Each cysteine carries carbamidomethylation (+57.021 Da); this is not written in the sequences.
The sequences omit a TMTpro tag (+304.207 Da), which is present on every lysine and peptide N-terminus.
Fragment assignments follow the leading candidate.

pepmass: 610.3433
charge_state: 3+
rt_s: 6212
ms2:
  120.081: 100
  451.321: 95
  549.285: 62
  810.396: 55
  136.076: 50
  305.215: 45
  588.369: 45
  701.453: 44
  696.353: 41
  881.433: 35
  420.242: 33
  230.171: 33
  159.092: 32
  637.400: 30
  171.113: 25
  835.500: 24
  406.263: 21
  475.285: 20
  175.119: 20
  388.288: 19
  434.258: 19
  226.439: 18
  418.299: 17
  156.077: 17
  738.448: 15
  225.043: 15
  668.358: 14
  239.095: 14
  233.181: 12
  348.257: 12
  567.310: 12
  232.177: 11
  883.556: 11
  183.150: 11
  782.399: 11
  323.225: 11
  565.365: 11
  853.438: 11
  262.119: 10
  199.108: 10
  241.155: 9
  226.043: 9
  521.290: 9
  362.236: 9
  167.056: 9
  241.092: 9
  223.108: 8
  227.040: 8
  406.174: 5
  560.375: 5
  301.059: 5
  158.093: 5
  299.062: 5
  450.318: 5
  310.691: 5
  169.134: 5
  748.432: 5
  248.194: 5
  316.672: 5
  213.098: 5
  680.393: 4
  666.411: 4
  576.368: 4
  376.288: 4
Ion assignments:
451.321 y1
637.400 y2
738.448 y3
835.500 y4
420.242 b1
549.285 b2
696.353 b3
810.396 b4
881.433 b5
310.691 y2-NH3^2
521.290 a2
668.358 a3
782.399 a4
853.438 a5
171.113 int. PT-CO
199.108 int. PT
262.119 int. FN
120.081 immonium F
159.092 immonium W
305.215 tag ion
Best hit: DEFNALPTWK (99%)
Modifications: only the fixed ones | Formula: C73[13C]14H131N15[15N]4O23 | Bonds covered: 9 of 9 | Measured neutral mass: 1828.008 Da

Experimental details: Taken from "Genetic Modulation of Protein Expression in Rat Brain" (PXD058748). Species: Rattus norvegicus. Sample conditions: material: whole brain. The peptides result from digestion with trypsin. Which instrument and fragmentation? Orbitrap Fusion and HCD.